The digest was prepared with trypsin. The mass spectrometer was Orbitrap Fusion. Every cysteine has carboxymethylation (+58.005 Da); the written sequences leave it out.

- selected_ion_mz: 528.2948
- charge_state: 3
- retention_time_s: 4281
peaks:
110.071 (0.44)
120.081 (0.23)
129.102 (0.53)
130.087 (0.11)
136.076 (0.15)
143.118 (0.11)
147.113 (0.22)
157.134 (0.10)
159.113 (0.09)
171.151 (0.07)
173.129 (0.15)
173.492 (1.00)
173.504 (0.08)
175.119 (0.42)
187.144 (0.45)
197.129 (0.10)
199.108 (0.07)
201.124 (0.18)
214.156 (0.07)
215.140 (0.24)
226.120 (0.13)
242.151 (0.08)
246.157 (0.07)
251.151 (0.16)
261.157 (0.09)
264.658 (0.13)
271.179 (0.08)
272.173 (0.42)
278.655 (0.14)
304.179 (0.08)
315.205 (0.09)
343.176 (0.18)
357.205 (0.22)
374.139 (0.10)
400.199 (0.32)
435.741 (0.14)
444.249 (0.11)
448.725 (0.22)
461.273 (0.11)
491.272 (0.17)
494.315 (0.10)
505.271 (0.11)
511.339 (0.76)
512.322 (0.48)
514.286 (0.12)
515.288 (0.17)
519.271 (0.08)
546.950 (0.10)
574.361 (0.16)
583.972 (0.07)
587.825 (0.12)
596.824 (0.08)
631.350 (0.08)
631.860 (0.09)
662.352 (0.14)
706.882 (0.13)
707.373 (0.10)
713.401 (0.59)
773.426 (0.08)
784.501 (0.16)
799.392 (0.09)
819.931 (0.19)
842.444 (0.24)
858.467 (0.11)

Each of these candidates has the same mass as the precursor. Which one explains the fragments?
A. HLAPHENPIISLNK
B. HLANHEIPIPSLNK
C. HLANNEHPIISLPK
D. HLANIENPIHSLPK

Choice A, HLAPHENPIISLNK. Series b and y, matched ions: 14 for A, 5 for B, 3 for C and 3 for D.

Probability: 99%
Peak labels:
mz,ion
110.07,immonium H
129.10,y1-18
130.09,y1-17
147.11,y1
251.15,b2
261.16,y2
278.66,b5^2
304.18,b3-18
343.18,b6^2
400.20,b7^2
444.25,y4-17
448.73,b8^2
461.27,y4
505.27,b9^2
514.29,y9^2
574.36,y5
631.35,y11^2
784.50,y7
799.39,b7